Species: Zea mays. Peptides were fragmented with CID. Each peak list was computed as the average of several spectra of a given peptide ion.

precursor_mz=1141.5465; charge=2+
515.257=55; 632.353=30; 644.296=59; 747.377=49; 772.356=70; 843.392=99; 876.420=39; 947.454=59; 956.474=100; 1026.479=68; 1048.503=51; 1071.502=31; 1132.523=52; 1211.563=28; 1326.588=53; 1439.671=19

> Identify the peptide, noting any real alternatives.
VMGVGAEQAIDYTAEDTEAAIK
Assignment confidence: very high
Runners-up: none found

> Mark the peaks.
632.35 = y6, 747.38 = y7, 876.42 = y8, 947.45 = y9, 1048.50 = y10, 1211.56 = y11, 1326.59 = y12, 1439.67 = y13, 1026.48 = y20++, 515.26 = b6, 644.30 = b7, 772.36 = b8, 843.39 = b9, 956.47 = b10, 1071.50 = b11, 1132.52 = p-H2O++

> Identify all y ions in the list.
y6, y7, y8, y9, y10, y11, y12, y13 and y20.

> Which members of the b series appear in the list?
b6, b7, b8, b9, b10 and b11.

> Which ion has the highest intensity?
Assignment for m/z 956.474: b10, i.e. the first 10 residues (VMGVGAEQAI), charge 1+.